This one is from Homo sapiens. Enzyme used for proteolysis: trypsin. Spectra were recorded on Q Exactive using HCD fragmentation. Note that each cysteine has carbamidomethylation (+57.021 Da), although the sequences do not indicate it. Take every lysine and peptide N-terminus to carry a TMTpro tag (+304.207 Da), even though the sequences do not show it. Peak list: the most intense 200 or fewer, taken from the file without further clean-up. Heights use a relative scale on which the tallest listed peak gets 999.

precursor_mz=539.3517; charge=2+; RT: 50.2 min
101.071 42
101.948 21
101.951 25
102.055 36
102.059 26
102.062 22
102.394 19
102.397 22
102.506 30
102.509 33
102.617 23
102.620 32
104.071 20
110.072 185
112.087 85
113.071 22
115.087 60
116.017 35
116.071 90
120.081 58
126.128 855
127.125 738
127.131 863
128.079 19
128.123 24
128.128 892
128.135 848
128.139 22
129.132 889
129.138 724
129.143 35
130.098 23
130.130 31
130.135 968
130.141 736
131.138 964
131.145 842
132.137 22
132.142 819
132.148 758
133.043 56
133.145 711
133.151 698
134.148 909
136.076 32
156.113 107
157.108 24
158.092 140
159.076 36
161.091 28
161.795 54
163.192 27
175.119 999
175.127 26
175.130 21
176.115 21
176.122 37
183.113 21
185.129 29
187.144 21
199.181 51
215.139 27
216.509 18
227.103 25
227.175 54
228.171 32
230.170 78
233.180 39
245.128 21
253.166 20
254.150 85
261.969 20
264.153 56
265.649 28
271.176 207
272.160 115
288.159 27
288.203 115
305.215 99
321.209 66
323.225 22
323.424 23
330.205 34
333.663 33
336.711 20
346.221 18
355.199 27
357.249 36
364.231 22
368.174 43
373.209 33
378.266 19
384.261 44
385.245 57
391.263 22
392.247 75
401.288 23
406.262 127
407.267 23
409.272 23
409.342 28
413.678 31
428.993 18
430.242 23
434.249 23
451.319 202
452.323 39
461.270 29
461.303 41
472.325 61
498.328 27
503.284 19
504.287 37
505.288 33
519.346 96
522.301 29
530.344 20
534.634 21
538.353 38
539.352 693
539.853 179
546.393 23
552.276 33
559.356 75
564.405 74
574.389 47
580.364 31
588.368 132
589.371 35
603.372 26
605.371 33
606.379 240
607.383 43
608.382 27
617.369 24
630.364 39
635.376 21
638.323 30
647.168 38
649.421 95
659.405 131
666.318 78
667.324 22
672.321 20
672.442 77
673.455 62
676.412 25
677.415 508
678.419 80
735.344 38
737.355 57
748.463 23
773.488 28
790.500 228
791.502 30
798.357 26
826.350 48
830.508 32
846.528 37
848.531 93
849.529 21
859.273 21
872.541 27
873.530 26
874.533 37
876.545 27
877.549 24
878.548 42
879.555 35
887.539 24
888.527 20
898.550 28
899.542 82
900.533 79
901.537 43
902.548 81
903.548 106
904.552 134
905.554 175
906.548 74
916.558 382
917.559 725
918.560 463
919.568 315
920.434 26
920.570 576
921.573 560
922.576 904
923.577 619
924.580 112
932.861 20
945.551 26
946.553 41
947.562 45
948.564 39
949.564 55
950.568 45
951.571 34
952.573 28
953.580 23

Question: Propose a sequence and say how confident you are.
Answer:
#1 TLSAILR: 99%

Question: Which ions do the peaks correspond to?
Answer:
y1: 175.119
reporter: 130.135
reporter: 131.138
reporter: 134.148
reporter: 128.128
reporter: 129.132
reporter: 127.131
reporter: 126.128
reporter: 128.135
reporter: 131.145
reporter: 132.142
reporter: 132.148
reporter: 127.125
reporter: 130.141
reporter: 129.138
reporter: 133.145
reporter: 133.151
parent^2: 539.352
b4: 677.415
b3: 606.379
b5: 790.500
y2-17: 271.176
parent^2 M+1: 539.853
y1-17: 158.092
b3-18: 588.368
b4-18: 659.405
b1: 406.262
internal LSA: 272.160
y2: 288.203
intact tag: 305.215
b2: 519.346
a4: 649.421
internal LSA-18: 254.150
imm. R-17: 112.087
b4 M+1: 678.419
y6: 672.442
y5: 559.356
y4: 472.325
internal LSAI: 385.245
y3-17: 384.261
b3 M+1: 607.383
b3-18 M+1: 589.371
reporter: 129.143
reporter: 130.130
b5 M+1: 791.502
b3 M+2: 608.382
reporter: 128.123
y1-18: 157.108
y3: 401.288
b1 M+1: 407.267
reporter: 132.137
reporter: 128.139
parent-18^2: 530.344
a1: 378.266

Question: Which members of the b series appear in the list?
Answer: b1, b2, b3, b4 and b5.